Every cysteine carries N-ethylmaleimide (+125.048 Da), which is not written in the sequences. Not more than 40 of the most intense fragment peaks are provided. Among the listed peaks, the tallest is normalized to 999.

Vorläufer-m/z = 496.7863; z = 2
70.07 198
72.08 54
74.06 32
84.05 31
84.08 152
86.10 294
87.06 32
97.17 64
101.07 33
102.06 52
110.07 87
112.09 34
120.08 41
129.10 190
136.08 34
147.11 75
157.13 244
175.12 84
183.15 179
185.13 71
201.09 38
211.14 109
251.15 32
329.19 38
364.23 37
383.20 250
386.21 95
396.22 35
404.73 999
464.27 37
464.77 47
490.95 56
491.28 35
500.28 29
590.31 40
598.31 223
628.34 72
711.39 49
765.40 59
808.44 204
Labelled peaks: y1 +R at 175.12; y5 at 598.31; y6 +I at 711.39; y7 +P at 808.44; y7++ at 404.73; b2 +AL at 185.13; a2 at 157.13; int LP-CO at 183.15; int LP at 211.14; Imm-P at 70.07; Imm-T at 74.06; Imm-Q-NH3 at 84.05; Imm-L/I at 86.10; Imm-Q at 101.07; Imm-H at 110.07; Imm-R-NH3 at 112.09
Match: ALPITQHGR
Match confidence: strong
Alternative assignments: none in contention
Mods: none
Theoretical neutral mass: 991.5563 Da
Precursor error: +1.7 ppm
Explained intensity: 64%
Bonds covered: 4 of 8
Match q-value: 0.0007
Precursor neutral mass: 991.558 Da
Order not shown by the fragments: A1-L2, T5-G8

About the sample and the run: The sample comes from Drosophila melanogaster. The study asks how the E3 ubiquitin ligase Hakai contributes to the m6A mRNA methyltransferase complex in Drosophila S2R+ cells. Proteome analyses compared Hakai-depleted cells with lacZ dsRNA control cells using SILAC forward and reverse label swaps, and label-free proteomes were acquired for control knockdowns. Experimental condition: strain: S2R+; material: cells; genotype: control knockdown (lacZ dsRNA). The digestion used trypsin. Acquisition: HCD on Q Exactive Plus.